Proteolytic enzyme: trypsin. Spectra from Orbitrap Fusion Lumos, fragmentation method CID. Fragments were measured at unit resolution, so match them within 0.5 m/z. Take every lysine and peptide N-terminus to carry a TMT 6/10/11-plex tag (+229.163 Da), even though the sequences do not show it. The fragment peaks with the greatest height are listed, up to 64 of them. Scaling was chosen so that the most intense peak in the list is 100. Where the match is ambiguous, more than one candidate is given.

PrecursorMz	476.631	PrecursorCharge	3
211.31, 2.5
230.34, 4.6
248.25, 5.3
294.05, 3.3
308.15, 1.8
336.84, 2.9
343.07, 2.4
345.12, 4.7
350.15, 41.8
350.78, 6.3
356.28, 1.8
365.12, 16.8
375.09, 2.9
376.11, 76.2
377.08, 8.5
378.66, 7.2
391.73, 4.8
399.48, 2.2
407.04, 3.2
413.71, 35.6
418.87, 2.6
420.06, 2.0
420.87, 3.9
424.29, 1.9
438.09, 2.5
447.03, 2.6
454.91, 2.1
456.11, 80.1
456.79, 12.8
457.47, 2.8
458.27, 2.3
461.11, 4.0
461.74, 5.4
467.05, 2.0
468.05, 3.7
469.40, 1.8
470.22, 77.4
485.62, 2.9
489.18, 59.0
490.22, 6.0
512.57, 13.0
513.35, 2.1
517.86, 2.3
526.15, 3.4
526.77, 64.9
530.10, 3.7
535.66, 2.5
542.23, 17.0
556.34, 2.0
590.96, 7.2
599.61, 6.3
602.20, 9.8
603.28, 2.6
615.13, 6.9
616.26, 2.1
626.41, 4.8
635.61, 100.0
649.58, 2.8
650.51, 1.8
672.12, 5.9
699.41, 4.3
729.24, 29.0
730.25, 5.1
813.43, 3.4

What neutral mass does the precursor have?
M = (m/z − 1.00728) × 3 = 1426.871 Da.

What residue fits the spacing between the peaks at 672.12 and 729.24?
For a gap of 57.12, the match is glycine (G), with residue mass 57.02.

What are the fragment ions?
470.22: b7^2+; 376.11: y1; 526.77: b8^2+; 489.18: y2; 350.15: y4^2+; 413.71: b6^2+; 729.24: b5; 365.12: b5^2+; 602.20: y3; 377.08: y1 isotope; 378.66: y5^2+; 615.13: b3; 490.22: y2 isotope; 672.12: b4; 730.25: b5 isotope; 699.41: y4; 468.05: b2; 813.43: y6; 603.28: y3 isotope; 616.26: b3 isotope

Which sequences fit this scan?
1) HTFGGPLLK | 99%

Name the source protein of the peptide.
Zinc finger protein 385A (ZNF385A, Q96PM9), residues 60 to 68.

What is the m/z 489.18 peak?
m/z 489.18 is identified as y2, representing the last 2 residues (LK), charge 1+.